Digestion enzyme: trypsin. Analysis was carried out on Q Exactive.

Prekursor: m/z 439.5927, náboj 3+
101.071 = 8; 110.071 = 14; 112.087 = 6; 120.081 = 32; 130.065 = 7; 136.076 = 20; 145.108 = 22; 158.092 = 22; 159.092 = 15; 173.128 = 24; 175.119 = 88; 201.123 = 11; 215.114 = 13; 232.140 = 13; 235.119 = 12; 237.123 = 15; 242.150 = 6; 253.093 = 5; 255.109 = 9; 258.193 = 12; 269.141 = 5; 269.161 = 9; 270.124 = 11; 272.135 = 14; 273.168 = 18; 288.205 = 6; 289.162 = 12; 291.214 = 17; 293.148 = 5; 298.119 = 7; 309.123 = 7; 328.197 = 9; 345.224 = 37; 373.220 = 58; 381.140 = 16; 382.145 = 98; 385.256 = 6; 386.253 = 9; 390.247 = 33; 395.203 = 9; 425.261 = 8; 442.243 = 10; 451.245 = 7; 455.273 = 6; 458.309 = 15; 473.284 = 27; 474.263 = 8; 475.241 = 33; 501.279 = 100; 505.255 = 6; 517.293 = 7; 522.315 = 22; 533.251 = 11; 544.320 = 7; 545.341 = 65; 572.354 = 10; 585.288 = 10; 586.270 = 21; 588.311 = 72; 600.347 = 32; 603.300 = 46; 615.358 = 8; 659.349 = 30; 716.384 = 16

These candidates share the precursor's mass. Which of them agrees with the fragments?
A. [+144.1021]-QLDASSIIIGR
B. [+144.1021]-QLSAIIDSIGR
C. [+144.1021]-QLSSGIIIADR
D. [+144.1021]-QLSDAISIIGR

The answer is [+144.1021]-QLSDAISIIGR, option D. Matched b and y fragment ions: 8 for A, 7 for B, 5 for C and 10 for D.

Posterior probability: 99%
Annotation: 101.07 (immonium Q), 112.09 (immonium R-NH3), 145.11 (intact tag), 158.09 (y1-NH3), 175.12 (y1), 215.11 (y2-NH3), 232.14 (y2), 273.17 (b1), 328.20 (y3-NH3), 345.22 (y3), 386.25 (b2), 455.27 (b3-H2O), 458.31 (y4), 473.28 (b3), 545.34 (y5), 588.31 (b4), 659.35 (b5)